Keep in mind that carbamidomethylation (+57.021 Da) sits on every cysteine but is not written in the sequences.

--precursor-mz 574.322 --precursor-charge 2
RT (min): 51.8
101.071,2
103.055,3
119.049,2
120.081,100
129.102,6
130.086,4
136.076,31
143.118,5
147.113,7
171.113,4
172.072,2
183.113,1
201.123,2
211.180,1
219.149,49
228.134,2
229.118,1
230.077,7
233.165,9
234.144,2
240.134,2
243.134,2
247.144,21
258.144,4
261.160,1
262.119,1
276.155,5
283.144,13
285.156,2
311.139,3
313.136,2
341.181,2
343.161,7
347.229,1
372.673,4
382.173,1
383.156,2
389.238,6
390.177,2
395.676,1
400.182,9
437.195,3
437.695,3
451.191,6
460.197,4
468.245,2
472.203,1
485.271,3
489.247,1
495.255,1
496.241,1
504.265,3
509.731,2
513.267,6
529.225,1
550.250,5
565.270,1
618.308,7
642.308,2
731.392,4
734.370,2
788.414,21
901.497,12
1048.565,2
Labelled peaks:
147.11 y1+
276.16 y2+
389.24 y3+
504.27 y4+
618.31 y5+
731.39 y6+
788.41 y7+
901.50 y8+
1048.57 y9+
247.14 b2+
129.10 y1-H2O+
130.09 y1-NH3+
258.14 y2-H2O+
219.15 a2+
143.12 int(IG-CO)
171.11 int(IG)
201.12 int(DL-CO)
228.13 int(IN)
229.12 int(DL)
230.08 int(ND)
233.17 int(FI-CO)
243.13 int(LE)
261.16 int(FI)
285.16 int(GIN)
343.16 int(IND)
400.18 int(GIND)
472.20 int(NDLE)
120.08 imm F
Interpretation: VFIGINDLEK (confidence 99%)
PTMs: none
Molecular formula: C53H86N12O16
Share of listed intensity explained: 71%
Cleavages seen: 9 of 9
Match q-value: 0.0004
From protein: Collectin-11 (Colec11, Q3SXB8)
Location: 202-211
Species: Mus musculus

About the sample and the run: Sample from Mus musculus. The study used heparin affinity proteomics to identify heparin-binding proteins in pancreas and plasma of normal mice and mice with caerulein-induced acute pancreatitis. This dataset covers the heparin-bound fraction of plasma from normal mice and mice with acute pancreatitis. Experimental condition: strain: CD1; material: plasma; extract: heparin-bound fraction; health: normal pancreas. Peptides were generated by digestion with trypsin. Instrument for these spectra: Q Exactive.